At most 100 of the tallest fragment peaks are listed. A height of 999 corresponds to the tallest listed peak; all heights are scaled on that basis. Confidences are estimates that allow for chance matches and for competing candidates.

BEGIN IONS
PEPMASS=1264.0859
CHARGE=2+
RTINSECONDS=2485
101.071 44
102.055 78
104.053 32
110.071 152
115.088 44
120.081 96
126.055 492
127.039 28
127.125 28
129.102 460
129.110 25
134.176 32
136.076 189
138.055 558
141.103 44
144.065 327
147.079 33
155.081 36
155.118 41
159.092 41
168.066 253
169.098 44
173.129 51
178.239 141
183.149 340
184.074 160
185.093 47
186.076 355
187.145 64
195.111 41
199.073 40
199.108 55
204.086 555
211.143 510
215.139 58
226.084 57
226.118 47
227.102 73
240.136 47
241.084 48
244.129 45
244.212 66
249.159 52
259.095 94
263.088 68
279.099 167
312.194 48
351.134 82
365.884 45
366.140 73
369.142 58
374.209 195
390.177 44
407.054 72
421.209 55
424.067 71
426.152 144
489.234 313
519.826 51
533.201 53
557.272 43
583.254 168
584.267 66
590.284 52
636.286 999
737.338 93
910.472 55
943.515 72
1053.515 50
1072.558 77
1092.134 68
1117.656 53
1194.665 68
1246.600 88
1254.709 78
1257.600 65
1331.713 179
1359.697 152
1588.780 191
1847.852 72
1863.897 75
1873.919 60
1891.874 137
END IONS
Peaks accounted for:
mz,ion
263.088,y2 +DE
426.152,y3 +Y
636.286,y5 +PL
737.338,y6 +T
215.139,b2 +TI
943.515,b9
1072.558,b10 +E
1246.600,b12 +SS
1359.697,b13 +I
1588.780,b16 +GGD
1891.874,b19 +MAT
187.145,a2
1863.897,a19
312.194,int. TPL
374.209,int. PLY
489.234,int. PLYD
102.055,E immonium
104.053,M immonium
136.076,Y immonium
Candidate sequences:
1. TIASPRSMVESSIGGDMATPLYDE (strong, 90%)
Modified residues: none | Calculated monoisotopic mass: 2526.1618 Da | Explained intensity: 29% | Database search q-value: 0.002 | Neutral mass: 2526.157 Da

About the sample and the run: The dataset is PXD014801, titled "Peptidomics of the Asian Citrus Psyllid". Source species: Diaphorina citri. The experiment did not involve protease digestion of the sample. The peptides were measured on Orbitrap Fusion Lumos.